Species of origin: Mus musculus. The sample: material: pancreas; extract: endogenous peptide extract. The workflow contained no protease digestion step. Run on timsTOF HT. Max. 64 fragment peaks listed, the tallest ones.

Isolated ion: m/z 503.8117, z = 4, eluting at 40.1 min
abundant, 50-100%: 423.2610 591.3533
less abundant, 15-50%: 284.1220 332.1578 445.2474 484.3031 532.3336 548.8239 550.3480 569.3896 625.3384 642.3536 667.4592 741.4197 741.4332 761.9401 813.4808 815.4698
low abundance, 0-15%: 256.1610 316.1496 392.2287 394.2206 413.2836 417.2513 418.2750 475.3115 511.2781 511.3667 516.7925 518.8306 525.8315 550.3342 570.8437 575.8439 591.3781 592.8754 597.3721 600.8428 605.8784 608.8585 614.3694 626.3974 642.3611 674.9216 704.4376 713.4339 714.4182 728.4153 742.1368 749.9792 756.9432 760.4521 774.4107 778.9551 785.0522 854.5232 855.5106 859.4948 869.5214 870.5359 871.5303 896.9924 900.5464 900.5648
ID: VLDSVARIVKVQLPAYLK
Match confidence: fairly confident
Other possibilities: -
Modified residues: none
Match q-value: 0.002
Protein: CDGSH iron-sulfur domain-containing protein 2 (Cisd2, Q9CQB5)
Residues: 2-19
Organism: Mus musculus
Neutral mass: 2011.218 Da
Order not shown by the fragments: V1-L2, D3-V5, A6-R7, V9-Q12, P14-A15, Y16-K18
What each peak is: 423.2610 (y3), 591.3533 (y5), 704.4376 (y6), 749.9792 (y13²⁺), 900.5464 (y16²⁺), 741.4197 (b7), 854.5232 (b8), 815.4698 (y7-NH3), 532.3336 (b10-H2O²⁺), 713.4339 (a7), 316.1496 (internal LDS), 445.2474 (internal LPAY)